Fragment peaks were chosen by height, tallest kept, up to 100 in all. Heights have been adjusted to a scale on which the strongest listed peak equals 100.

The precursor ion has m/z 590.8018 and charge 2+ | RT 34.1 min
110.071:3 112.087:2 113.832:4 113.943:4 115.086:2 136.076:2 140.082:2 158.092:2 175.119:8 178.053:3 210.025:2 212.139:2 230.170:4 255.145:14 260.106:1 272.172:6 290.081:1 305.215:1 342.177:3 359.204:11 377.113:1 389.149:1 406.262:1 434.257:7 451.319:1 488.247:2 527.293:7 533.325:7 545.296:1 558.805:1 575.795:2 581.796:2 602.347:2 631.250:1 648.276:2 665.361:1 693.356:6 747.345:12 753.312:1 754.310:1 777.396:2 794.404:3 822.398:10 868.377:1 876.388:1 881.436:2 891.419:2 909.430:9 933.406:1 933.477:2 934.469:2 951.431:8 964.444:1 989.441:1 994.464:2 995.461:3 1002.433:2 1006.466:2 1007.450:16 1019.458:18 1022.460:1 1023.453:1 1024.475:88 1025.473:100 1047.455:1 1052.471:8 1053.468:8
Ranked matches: {"(+304.21)-EVC(+57.02)ESPR": "confident"}
Formula: C42[13C]7H82N12[15N]2O17S
Calculated monoisotopic mass: 1179.5879 Da
Bonds covered: 6 of 6
Source protein: Synaptotagmin-11 (Syt11, Q9R0N3)
Position in protein: 412-418
Neutral mass: 1179.589 Da
Peak annotations: 112.087 (imm(R-NH3)); 158.092 (y1-NH3); 175.119 (y1); 255.145 (y2-NH3); 272.172 (y2); 305.215 (whole tag); 342.177 (y3-NH3); 359.204 (y3); 377.113 (internal-C(+57.02)ES); 389.149 (internal-VC(+57.02)E); 406.262 (a1); 434.257 (b1); 488.247 (y4); 533.325 (b2); 581.796 (prec-H2O(2+)); 631.250 (y5-NH3); 648.276 (y5); 665.361 (a3); 693.356 (b3); 747.345 (y6); 794.404 (a4); 822.398 (b4); 881.436 (a5); 891.419 (b5-H2O); 909.430 (b5)

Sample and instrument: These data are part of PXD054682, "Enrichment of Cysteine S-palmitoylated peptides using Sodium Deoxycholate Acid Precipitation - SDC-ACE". Species in the dataset: Acyrthosiphon pisum and Mus musculus. Conditions of this sample: material: tissue membrane protein fraction (pooled TMT mix of six tissues); tmt channels: kidney, heart, brain, liver, brown adipose tissue, white adipose tissue (2 replicates each), tissue mixture; extract: SDC-ACE enriched de-palmitoylated peptides; method: TMTpro labelling, high pH RP fractionation, Orbitrap Exploris 480, HCD; fraction: high pH fraction 04. enzyme=trypsin. Fragmentation type: HCD.